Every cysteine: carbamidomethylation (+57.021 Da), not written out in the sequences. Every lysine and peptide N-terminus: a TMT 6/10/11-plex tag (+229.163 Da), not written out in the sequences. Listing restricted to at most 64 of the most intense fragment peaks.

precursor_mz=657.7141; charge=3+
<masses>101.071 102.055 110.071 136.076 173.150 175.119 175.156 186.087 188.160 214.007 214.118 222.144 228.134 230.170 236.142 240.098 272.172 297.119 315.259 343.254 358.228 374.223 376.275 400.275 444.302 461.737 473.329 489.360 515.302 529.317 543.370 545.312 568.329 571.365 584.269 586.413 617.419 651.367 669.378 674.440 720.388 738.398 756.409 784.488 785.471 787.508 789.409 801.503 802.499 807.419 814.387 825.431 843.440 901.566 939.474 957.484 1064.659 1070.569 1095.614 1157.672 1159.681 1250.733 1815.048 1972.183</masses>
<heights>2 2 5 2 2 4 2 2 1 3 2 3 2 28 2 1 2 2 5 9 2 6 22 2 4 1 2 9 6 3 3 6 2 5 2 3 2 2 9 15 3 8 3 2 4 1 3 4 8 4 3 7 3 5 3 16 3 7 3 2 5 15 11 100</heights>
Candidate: GSPPTSSNIVQGQIK - 0.99
Modified residues: only the fixed ones
Formula: C80[13C]8H149N21[15N]2O27
Calculated mass: 1970.1202 Da
Intensity explained: 40%
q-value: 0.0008
Residues the ladder does not order: G1-S2
Annotation:
ion	m/z
intact tag	230.170
y1	376.275
b8	957.484
y4	674.440
b5	669.378
y2	489.360
y5	802.499
b6-H2O	738.398
b9	1070.569
b7-H2O	825.431
b2	374.223
y6	901.566
y5-NH3	785.471
b8-H2O	939.474
b6	756.409
b7	843.440
y3	617.419
b5-H2O	651.367
imm Q	101.071
internal PPTSSN	584.269
b4	568.329

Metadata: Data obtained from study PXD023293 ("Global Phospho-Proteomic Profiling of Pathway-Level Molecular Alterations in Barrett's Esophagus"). Species sampled: Homo sapiens. The sample: material: esophageal biopsy; multiplexed: Barrett's esophagus, paired adjacent normal and non-Barrett's control biopsies. Cleavage enzyme: trypsin. The mass spectrometer was Q Exactive HF-X. Peaks come from MaxQuant's processed lists, in which most multiply charged fragments are given as 1+.